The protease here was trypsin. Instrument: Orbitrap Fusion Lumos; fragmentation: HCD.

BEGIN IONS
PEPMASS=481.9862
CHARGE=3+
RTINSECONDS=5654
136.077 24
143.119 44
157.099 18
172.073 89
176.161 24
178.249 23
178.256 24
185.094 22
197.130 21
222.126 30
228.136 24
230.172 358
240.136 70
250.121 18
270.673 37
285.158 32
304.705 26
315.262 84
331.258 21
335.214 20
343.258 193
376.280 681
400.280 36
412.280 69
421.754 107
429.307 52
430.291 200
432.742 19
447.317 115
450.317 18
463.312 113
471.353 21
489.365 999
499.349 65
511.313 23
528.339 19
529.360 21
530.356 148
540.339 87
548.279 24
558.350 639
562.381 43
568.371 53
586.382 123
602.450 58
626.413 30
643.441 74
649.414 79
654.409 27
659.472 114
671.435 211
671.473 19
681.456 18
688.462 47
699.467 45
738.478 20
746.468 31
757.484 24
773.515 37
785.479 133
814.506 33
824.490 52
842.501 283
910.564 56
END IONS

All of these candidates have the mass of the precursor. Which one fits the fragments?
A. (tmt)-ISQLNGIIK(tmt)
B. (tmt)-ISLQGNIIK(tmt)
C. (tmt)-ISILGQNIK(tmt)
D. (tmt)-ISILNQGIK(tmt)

A

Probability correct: 0.99
Interpreted peaks: y2 489.365 | y1 376.280 | b3 558.350 | intact tag 230.172 | b6 842.501 | b4 671.435 | b2 430.291 | b1 343.258 | a3 530.356 | b5 785.479 | y4 659.472 | internal NG 172.073 | b3-H2O 540.339 | a1 315.262 | a4 643.441 | b2-H2O 412.280 | y3 602.450 | b6-H2O 824.490 | y5 773.515 | a6 814.506 | internal LNG 285.158 | b4-NH3 654.409 | internal LN 228.136 | a5 757.484 | y2-H2O 471.353